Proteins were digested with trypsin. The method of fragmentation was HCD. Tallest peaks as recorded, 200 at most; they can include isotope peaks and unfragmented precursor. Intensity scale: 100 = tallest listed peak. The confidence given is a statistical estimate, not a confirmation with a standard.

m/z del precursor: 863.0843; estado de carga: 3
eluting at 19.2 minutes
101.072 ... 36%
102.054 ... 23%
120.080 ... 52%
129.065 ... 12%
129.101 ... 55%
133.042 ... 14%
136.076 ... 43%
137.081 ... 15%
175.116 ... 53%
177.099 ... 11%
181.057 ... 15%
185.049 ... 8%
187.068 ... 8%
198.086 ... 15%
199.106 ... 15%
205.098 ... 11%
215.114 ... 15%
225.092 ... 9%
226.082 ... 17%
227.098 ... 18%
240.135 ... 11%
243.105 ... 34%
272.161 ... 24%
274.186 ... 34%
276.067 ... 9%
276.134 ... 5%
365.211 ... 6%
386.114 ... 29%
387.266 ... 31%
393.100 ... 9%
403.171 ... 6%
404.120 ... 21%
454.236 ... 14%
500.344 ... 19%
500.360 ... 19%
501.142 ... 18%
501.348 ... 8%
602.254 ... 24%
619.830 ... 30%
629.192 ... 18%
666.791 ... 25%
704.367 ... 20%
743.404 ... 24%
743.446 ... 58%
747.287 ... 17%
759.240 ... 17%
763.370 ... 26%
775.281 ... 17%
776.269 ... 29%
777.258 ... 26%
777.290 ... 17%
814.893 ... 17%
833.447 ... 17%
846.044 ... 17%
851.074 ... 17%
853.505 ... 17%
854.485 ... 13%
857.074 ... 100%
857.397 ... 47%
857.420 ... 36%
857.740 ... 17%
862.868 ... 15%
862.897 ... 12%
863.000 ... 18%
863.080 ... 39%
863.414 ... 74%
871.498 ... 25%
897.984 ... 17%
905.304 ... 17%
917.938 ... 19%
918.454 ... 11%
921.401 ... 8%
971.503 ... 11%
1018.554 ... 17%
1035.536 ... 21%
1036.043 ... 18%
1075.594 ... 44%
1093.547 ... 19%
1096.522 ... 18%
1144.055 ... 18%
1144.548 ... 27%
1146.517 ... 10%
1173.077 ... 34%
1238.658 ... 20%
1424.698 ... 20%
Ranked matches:
1. QNC[Carbamidomethyl]DQFEKLGEYGFQNELIVR, probability 99%
Mods: carbamidomethylation on C3; Calculated mass: 2586.2173 Da; Share of listed intensity explained: 63%; Backbone bonds with an ion: 15 of 20; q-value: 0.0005; Precursor neutral mass: 2586.231 Da; Residues whose order the peaks leave open: Q1-N2, C3-D4, K8-L9, G10-E11, N16-E17
Peak assignments: 857.074 [precursor-H2O+++], 863.414 [precursor+++ M+1], 743.446 [y6+], 175.116 [y1+], 120.080 [imm(F)], 857.397 [precursor-NH3+++], 1075.594 [y9+], 136.076 [imm(Y)], 863.080 [precursor+++], 101.072 [a1+], 243.105 [b2+], 274.186 [y2+], 1173.077 [y19++], 387.266 [y3+], 619.830 [y10++], 386.114 [b3-NH3+], 776.269 [b6-NH3+], 666.791 [b11-NH3++], 871.498 [y7+], 602.254 [b10-NH3++], 102.054 [imm(E)], 404.120 [int(C[Carbamidomethyl]DQ)], 1035.536 [y17++], 1238.658 [y10+], 1424.698 [y12+], 500.360 [y4+], 501.142 [b4-NH3+], 629.192 [b5-NH3+], 1036.043 [y17++ M+1], 226.082 [b2-NH3+], 775.281 [b6-H2O+], 833.447 [y14++], 853.505 [y7-H2O+], 897.984 [y15++], 905.304 [b7-NH3+], 1018.554 [y8+], 215.114 [a2+], 133.042 [imm(C(cam))], 854.485 [y7-NH3+], 205.098 [int(GF)], 971.503 [y16++], 276.134 [int(QF)]